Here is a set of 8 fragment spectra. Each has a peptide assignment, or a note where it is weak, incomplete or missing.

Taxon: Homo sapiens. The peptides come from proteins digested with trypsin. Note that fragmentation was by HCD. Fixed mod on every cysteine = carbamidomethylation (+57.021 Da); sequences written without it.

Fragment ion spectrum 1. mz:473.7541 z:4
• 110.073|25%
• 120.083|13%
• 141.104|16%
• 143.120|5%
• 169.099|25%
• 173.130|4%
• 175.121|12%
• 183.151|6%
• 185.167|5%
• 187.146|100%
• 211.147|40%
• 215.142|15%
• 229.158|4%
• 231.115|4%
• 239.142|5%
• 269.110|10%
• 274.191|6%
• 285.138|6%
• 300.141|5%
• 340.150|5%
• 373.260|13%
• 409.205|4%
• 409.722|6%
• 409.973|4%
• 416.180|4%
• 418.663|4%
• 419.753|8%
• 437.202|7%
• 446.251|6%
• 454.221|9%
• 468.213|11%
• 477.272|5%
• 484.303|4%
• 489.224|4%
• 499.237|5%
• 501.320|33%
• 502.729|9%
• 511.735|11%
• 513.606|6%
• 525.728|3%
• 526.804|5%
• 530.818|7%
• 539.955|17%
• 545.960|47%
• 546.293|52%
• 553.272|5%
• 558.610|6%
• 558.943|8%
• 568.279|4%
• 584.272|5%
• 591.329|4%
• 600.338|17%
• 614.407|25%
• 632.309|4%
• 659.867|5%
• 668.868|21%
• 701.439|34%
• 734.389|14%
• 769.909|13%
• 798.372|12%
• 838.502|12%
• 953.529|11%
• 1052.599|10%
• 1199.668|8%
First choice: (ac)-TLPAMHFVDHSLQVVR
Confidence: secure
Annotation:
• 110.073|25% <immonium H>
• 120.083|13% <immonium F>
• 141.104|16% <internal-PA-CO>
• 143.120|5% <?>
• 169.099|25% <internal-PA>
• 173.130|4% <?>
• 175.121|12% <y1>
• 183.151|6% <internal-LP-CO>
• 185.167|5% <?>
• 187.146|100% <?>
• 211.147|40% <internal-LP>
• 215.142|15% <?>
• 229.158|4% <a2>
• 231.115|4% <?>
• 239.142|5% <b2-H2O>
• 269.110|10% <internal-MH>
• 274.191|6% <y2>
• 285.138|6% <internal-HF>
• 300.141|5% <internal-PAM>
• 340.150|5% <internal-AMH>
• 373.260|13% <y3>
• 409.205|4% <?>
• 409.722|6% <y14++++>
• 409.973|4% <y14++++ 13C>
• 416.180|4% <internal-MHF>
• 418.663|4% <?>
• 419.753|8% <y7++>
• 437.202|7% <internal-PAMH>
• 446.251|6% <y11+++>
• 454.221|9% <?>
• 468.213|11% <?>
• 477.272|5% <y8++>
• 484.303|4% <?>
• 489.224|4% <?>
• 499.237|5% <internal-HFVD>
• 501.320|33% <y4>
• 502.729|9% <?>
• 511.735|11% <?>
• 513.606|6% <y13+++>
• 525.728|3% <?>
• 526.804|5% <y9++>
• 530.818|7% <?>
• 539.955|17% <?>
• 545.960|47% <y14+++>
• 546.293|52% <y14+++ 13C>
• 553.272|5% <?>
• 558.610|6% <?>
• 558.943|8% <?>
• 568.279|4% <?>
• 584.272|5% <internal-PAMHF>
• 591.329|4% <y10-H2O++>
• 600.338|17% <y10++>
• 614.407|25% <y5>
• 632.309|4% <?>
• 659.867|5% <y11-H2O++>
• 668.868|21% <y11++>
• 701.439|34% <y6>
• 734.389|14% <y12++>
• 769.909|13% <y13++>
• 798.372|12% <?>
• 838.502|12% <y7>
• 953.529|11% <y8>
• 1052.599|10% <y9>
• 1199.668|8% <y10>

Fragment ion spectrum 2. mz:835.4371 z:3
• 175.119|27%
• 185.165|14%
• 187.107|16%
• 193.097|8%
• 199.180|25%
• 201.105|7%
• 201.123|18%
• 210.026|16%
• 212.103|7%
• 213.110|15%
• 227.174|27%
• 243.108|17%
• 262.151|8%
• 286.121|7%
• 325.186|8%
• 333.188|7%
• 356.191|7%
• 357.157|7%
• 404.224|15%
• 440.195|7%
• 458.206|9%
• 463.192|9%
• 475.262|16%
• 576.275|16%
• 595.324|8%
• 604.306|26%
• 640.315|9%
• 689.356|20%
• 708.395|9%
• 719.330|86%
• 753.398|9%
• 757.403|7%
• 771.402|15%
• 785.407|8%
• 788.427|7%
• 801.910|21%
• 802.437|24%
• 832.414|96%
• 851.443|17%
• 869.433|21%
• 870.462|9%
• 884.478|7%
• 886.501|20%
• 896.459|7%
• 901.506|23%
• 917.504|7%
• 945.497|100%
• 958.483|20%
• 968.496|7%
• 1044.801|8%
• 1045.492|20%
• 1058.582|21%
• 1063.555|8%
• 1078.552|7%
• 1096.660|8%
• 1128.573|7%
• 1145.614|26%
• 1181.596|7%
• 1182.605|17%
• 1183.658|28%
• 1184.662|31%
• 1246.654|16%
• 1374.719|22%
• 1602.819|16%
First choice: GYNQILIVPMGATSILIDEAAASR isolated at M+1
Confidence: probable
Annotation:
• 175.119|27% <y1>
• 185.165|14% <?>
• 187.107|16% <?>
• 193.097|8% <a2>
• 199.180|25% <internal-IL-CO>
• 201.105|7% <?>
• 201.123|18% <internal-SI>
• 210.026|16% <?>
• 212.103|7% <?>
• 213.110|15% <?>
• 227.174|27% <internal-IL>
• 243.108|17% <internal-NQ>
• 262.151|8% <y2>
• 286.121|7% <internal-PMG>
• 325.186|8% <?>
• 333.188|7% <y3>
• 356.191|7% <internal-NQI>
• 357.157|7% <internal-PMGA>
• 404.224|15% <y4>
• 440.195|7% <?>
• 458.206|9% <internal-PMGAT>
• 463.192|9% <b4>
• 475.262|16% <y5>
• 576.275|16% <b5>
• 595.324|8% <?>
• 604.306|26% <y6>
• 640.315|9% <?>
• 689.356|20% <b6>
• 708.395|9% <?>
• 719.330|86% <y7>
• 753.398|9% <?>
• 757.403|7% <?>
• 771.402|15% <?>
• 785.407|8% <?>
• 788.427|7% <?>
• 801.910|21% <y16++>
• 802.437|24% <b7>
• 832.414|96% <y8>
• 851.443|17% <y17++>
• 869.433|21% <?>
• 870.462|9% <?>
• 884.478|7% <b8-NH3>
• 886.501|20% <?>
• 896.459|7% <?>
• 901.506|23% <b8>
• 917.504|7% <?>
• 945.497|100% <y9>
• 958.483|20% <?>
• 968.496|7% <?>
• 1044.801|8% <?>
• 1045.492|20% <?>
• 1058.582|21% <y10>
• 1063.555|8% <?>
• 1078.552|7% <?>
• 1096.660|8% <?>
• 1128.573|7% <?>
• 1145.614|26% <y11>
• 1181.596|7% <?>
• 1182.605|17% <?>
• 1183.658|28% <?>
• 1184.662|31% <?>
• 1246.654|16% <y12>
• 1374.719|22% <y14>
• 1602.819|16% <y16>

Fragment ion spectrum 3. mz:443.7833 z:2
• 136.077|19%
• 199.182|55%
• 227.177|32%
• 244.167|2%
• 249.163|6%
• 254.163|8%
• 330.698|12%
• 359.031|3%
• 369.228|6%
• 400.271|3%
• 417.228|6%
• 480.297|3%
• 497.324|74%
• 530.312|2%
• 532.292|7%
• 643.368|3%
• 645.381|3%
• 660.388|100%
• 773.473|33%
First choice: ILYPRPK
Confidence: secure
Annotation:
• 136.077|19% <immonium Y>
• 199.182|55% <a2>
• 227.177|32% <b2>
• 244.167|2% <y2>
• 249.163|6% <y4++>
• 254.163|8% <internal-PR>
• 330.698|12% <y5++>
• 359.031|3% <?>
• 369.228|6% <?>
• 400.271|3% <y3>
• 417.228|6% <internal-YPR>
• 480.297|3% <y4-NH3>
• 497.324|74% <y4>
• 530.312|2% <internal-LYPR>
• 532.292|7% <?>
• 643.368|3% <?>
• 645.381|3% <?>
• 660.388|100% <y5>
• 773.473|33% <y6>

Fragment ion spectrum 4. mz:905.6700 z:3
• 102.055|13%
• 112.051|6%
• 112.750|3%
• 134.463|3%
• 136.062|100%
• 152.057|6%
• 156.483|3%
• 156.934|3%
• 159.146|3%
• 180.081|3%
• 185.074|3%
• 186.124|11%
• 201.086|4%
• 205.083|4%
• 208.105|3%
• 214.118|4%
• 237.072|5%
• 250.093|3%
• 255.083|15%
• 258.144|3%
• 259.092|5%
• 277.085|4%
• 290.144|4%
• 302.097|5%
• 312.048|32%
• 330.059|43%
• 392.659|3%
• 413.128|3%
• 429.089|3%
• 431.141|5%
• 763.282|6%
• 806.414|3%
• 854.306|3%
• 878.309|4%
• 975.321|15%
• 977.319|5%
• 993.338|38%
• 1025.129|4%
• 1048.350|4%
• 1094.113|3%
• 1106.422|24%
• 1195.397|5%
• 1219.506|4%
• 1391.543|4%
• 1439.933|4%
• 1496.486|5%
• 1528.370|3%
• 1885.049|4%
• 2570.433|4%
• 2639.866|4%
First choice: M(ox)ESEGGADDSAEEGDLLDDDDNEDR
Confidence: probable
Annotation:
• 102.055|13% <immonium E>
• 112.051|6% <?>
• 112.750|3% <?>
• 134.463|3% <?>
• 136.062|100% <?>
• 152.057|6% <?>
• 156.483|3% <?>
• 156.934|3% <?>
• 159.146|3% <?>
• 180.081|3% <?>
• 185.074|3% <?>
• 186.124|11% <?>
• 201.086|4% <?>
• 205.083|4% <?>
• 208.105|3% <?>
• 214.118|4% <?>
• 237.072|5% <?>
• 250.093|3% <?>
• 255.083|15% <?>
• 258.144|3% <?>
• 259.092|5% <?>
• 277.085|4% <b2>
• 290.144|4% <y2>
• 302.097|5% <internal-ADD>
• 312.048|32% <?>
• 330.059|43% <?>
• 392.659|3% <?>
• 413.128|3% <?>
• 429.089|3% <?>
• 431.141|5% <y7-NH3++>
• 763.282|6% <y6>
• 806.414|3% <?>
• 854.306|3% <?>
• 878.309|4% <y7>
• 975.321|15% <y8-H2O>
• 977.319|5% <b10-H2O>
• 993.338|38% <y8>
• 1025.129|4% <?>
• 1048.350|4% <b11-H2O>
• 1094.113|3% <?>
• 1106.422|24% <y9>
• 1195.397|5% <b12>
• 1219.506|4% <y10>
• 1391.543|4% <y12>
• 1439.933|4% <?>
• 1496.486|5% <b15>
• 1528.370|3% <?>
• 1885.049|4% <?>
• 2570.433|4% <?>
• 2639.866|4% <?>

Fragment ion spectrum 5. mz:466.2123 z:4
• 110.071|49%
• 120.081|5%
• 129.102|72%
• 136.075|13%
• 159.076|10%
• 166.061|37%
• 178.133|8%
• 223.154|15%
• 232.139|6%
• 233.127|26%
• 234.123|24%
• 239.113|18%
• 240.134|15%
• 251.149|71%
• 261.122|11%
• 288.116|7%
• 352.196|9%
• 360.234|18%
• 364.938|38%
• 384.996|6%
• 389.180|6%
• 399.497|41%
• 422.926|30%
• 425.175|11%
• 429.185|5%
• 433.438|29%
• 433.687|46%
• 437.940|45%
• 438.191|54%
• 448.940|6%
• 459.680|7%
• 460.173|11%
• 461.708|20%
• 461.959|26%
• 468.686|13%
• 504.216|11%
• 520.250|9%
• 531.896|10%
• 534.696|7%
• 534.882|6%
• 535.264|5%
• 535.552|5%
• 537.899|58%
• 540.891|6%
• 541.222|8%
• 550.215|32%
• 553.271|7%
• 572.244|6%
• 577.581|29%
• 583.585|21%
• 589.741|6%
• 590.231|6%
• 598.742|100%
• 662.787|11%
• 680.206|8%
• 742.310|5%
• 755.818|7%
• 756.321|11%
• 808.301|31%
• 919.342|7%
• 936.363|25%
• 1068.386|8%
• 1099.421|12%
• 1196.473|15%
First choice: IHTGEKSYRCHECGK
Confidence: uncertain
Annotation:
• 110.071|49% <immonium H>
• 120.081|5% <?>
• 129.102|72% <y1-H2O>
• 136.075|13% <immonium Y>
• 159.076|10% <?>
• 166.061|37% <?>
• 178.133|8% <?>
• 223.154|15% <a2>
• 232.139|6% <?>
• 233.127|26% <?>
• 234.123|24% <?>
• 239.113|18% <?>
• 240.134|15% <?>
• 251.149|71% <b2>
• 261.122|11% <?>
• 288.116|7% <internal-TGE>
• 352.196|9% <b3>
• 360.234|18% <?>
• 364.938|38% <?>
• 384.996|6% <?>
• 389.180|6% <?>
• 399.497|41% <y9+++>
• 422.926|30% <?>
• 425.175|11% <internal-HTGE>
• 429.185|5% <?>
• 433.438|29% <?>
• 433.687|46% <?>
• 437.940|45% <y14++++>
• 438.191|54% <y14++++ 13C>
• 448.940|6% <?>
• 459.680|7% <?>
• 460.173|11% <?>
• 461.708|20% <parent-H2O++++>
• 461.959|26% <parent-NH3++++>
• 468.686|13% <?>
• 504.216|11% <y12+++>
• 520.250|9% <b5-H2O>
• 531.896|10% <?>
• 534.696|7% <?>
• 534.882|6% <?>
• 535.264|5% <?>
• 535.552|5% <?>
• 537.899|58% <y13+++>
• 540.891|6% <?>
• 541.222|8% <?>
• 550.215|32% <?>
• 553.271|7% <?>
• 572.244|6% <?>
• 577.581|29% <?>
• 583.585|21% <y14+++>
• 589.741|6% <y9-H2O++>
• 590.231|6% <y9-NH3++>
• 598.742|100% <y9++>
• 662.787|11% <y10++>
• 680.206|8% <?>
• 742.310|5% <?>
• 755.818|7% <y12++>
• 756.321|11% <y12++ 13C>
• 808.301|31% <?>
• 919.342|7% <?>
• 936.363|25% <?>
• 1068.386|8% <?>
• 1099.421|12% <?>
• 1196.473|15% <y9>

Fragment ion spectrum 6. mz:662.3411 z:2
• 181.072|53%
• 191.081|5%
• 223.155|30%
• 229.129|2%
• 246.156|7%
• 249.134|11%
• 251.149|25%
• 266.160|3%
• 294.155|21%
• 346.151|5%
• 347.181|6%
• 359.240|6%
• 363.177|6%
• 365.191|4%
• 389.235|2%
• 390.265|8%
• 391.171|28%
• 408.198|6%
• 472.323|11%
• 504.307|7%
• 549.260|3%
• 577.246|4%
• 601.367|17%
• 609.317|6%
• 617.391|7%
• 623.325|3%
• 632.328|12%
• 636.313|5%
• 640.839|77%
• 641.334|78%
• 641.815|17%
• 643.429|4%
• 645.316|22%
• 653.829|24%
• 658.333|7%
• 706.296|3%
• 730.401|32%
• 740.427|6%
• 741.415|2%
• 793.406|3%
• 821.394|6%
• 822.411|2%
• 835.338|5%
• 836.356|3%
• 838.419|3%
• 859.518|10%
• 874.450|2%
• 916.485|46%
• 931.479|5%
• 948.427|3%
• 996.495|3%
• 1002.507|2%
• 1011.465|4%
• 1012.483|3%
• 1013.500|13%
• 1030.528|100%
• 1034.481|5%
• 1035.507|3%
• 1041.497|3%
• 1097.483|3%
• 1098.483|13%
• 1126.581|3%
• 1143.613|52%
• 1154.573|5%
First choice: (carb)-HINWEELLAR
Confidence: secure
Annotation:
• 181.072|53% <b1>
• 191.081|5% <?>
• 223.155|30% <?>
• 229.129|2% <y2-NH3>
• 246.156|7% <y2>
• 249.134|11% <?>
• 251.149|25% <?>
• 266.160|3% <a2>
• 294.155|21% <b2>
• 346.151|5% <?>
• 347.181|6% <?>
• 359.240|6% <y3>
• 363.177|6% <?>
• 365.191|4% <?>
• 389.235|2% <?>
• 390.265|8% <?>
• 391.171|28% <b3-NH3>
• 408.198|6% <b3>
• 472.323|11% <y4>
• 504.307|7% <?>
• 549.260|3% <?>
• 577.246|4% <b4-NH3>
• 601.367|17% <y5>
• 609.317|6% <?>
• 617.391|7% <?>
• 623.325|3% <?>
• 632.328|12% <?>
• 636.313|5% <?>
• 640.839|77% <?>
• 641.334|78% <?>
• 641.815|17% <?>
• 643.429|4% <?>
• 645.316|22% <?>
• 653.829|24% <parent-NH3++>
• 658.333|7% <?>
• 706.296|3% <b5-NH3>
• 730.401|32% <y6>
• 740.427|6% <?>
• 741.415|2% <?>
• 793.406|3% <?>
• 821.394|6% <?>
• 822.411|2% <?>
• 835.338|5% <b6-NH3>
• 836.356|3% <?>
• 838.419|3% <?>
• 859.518|10% <?>
• 874.450|2% <?>
• 916.485|46% <y7>
• 931.479|5% <?>
• 948.427|3% <b7-NH3>
• 996.495|3% <?>
• 1002.507|2% <?>
• 1011.465|4% <?>
• 1012.483|3% <?>
• 1013.500|13% <y8-NH3>
• 1030.528|100% <y8>
• 1034.481|5% <?>
• 1035.507|3% <?>
• 1041.497|3% <?>
• 1097.483|3% <?>
• 1098.483|13% <?>
• 1126.581|3% <y9-NH3>
• 1143.613|52% <y9>
• 1154.573|5% <?>

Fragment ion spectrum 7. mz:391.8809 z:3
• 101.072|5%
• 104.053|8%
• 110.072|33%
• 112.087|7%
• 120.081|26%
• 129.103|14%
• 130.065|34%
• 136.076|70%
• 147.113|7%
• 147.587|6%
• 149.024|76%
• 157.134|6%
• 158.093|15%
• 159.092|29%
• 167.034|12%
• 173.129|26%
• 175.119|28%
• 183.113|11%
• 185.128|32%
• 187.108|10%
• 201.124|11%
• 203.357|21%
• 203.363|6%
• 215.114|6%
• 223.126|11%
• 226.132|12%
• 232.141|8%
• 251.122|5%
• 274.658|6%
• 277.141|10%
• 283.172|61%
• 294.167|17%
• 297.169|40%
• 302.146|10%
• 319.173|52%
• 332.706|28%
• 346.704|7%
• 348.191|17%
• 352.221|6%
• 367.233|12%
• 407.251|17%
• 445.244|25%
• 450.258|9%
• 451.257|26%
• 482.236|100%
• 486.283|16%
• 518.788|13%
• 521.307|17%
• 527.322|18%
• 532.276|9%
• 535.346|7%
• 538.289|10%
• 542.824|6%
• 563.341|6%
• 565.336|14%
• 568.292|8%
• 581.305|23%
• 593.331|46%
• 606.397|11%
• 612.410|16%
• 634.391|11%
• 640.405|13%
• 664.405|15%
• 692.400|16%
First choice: HRLWVYSGR
Confidence: secure
Annotation:
• 101.072|5% <?>
• 104.053|8% <?>
• 110.072|33% <immonium H>
• 112.087|7% <immonium R-NH3>
• 120.081|26% <?>
• 129.103|14% <?>
• 130.065|34% <?>
• 136.076|70% <immonium Y>
• 147.113|7% <?>
• 147.587|6% <b2++>
• 149.024|76% <?>
• 157.134|6% <?>
• 158.093|15% <y1-NH3>
• 159.092|29% <immonium W>
• 167.034|12% <?>
• 173.129|26% <?>
• 175.119|28% <y1>
• 183.113|11% <?>
• 185.128|32% <?>
• 187.108|10% <?>
• 201.124|11% <?>
• 203.357|21% <?>
• 203.363|6% <?>
• 215.114|6% <y2-NH3>
• 223.126|11% <?>
• 226.132|12% <?>
• 232.141|8% <y2>
• 251.122|5% <?>
• 274.658|6% <?>
• 277.141|10% <b2-NH3>
• 283.172|61% <?>
• 294.167|17% <b2>
• 297.169|40% <b4++>
• 302.146|10% <y3-NH3>
• 319.173|52% <y3>
• 332.706|28% <?>
• 346.704|7% <b5++>
• 348.191|17% <?>
• 352.221|6% <?>
• 367.233|12% <?>
• 407.251|17% <b3>
• 445.244|25% <?>
• 450.258|9% <?>
• 451.257|26% <?>
• 482.236|100% <y4>
• 486.283|16% <?>
• 518.788|13% <y8++>
• 521.307|17% <?>
• 527.322|18% <?>
• 532.276|9% <?>
• 535.346|7% <?>
• 538.289|10% <?>
• 542.824|6% <?>
• 563.341|6% <?>
• 565.336|14% <a4>
• 568.292|8% <?>
• 581.305|23% <y5>
• 593.331|46% <b4>
• 606.397|11% <?>
• 612.410|16% <?>
• 634.391|11% <?>
• 640.405|13% <?>
• 664.405|15% <a5>
• 692.400|16% <b5>

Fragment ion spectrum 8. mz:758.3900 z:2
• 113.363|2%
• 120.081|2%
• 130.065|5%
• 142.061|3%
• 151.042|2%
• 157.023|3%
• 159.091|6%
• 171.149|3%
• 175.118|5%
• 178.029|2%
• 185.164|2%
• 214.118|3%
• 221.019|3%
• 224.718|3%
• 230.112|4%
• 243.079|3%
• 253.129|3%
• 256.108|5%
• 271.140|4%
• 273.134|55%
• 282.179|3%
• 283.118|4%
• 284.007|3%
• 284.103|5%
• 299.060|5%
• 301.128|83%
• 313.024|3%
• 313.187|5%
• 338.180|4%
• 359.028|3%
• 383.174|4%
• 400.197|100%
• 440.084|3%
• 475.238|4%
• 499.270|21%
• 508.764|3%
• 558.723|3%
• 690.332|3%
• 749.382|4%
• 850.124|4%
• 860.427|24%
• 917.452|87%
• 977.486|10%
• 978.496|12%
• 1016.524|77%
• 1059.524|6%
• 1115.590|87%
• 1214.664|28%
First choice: NWVVVGGLNTHYR isolated at M+1
Confidence: probable
Annotation:
• 113.363|2% <?>
• 120.081|2% <?>
• 130.065|5% <?>
• 142.061|3% <?>
• 151.042|2% <?>
• 157.023|3% <?>
• 159.091|6% <immonium W>
• 171.149|3% <?>
• 175.118|5% <y1>
• 178.029|2% <?>
• 185.164|2% <?>
• 214.118|3% <internal-VGG>
• 221.019|3% <?>
• 224.718|3% <?>
• 230.112|4% <?>
• 243.079|3% <?>
• 253.129|3% <?>
• 256.108|5% <?>
• 271.140|4% <?>
• 273.134|55% <a2>
• 282.179|3% <?>
• 283.118|4% <b2-H2O>
• 284.007|3% <?>
• 284.103|5% <b2-NH3>
• 299.060|5% <?>
• 301.128|83% <b2>
• 313.024|3% <?>
• 313.187|5% <internal-VVGG>
• 338.180|4% <y2>
• 359.028|3% <?>
• 383.174|4% <b3-NH3>
• 400.197|100% <b3>
• 440.084|3% <?>
• 475.238|4% <y3>
• 499.270|21% <b4>
• 508.764|3% <y9++>
• 558.723|3% <?>
• 690.332|3% <y5>
• 749.382|4% <parent-NH3++>
• 850.124|4% <?>
• 860.427|24% <y7>
• 917.452|87% <y8>
• 977.486|10% <?>
• 978.496|12% <?>
• 1016.524|77% <y9>
• 1059.524|6% <?>
• 1115.590|87% <y10>
• 1214.664|28% <y11>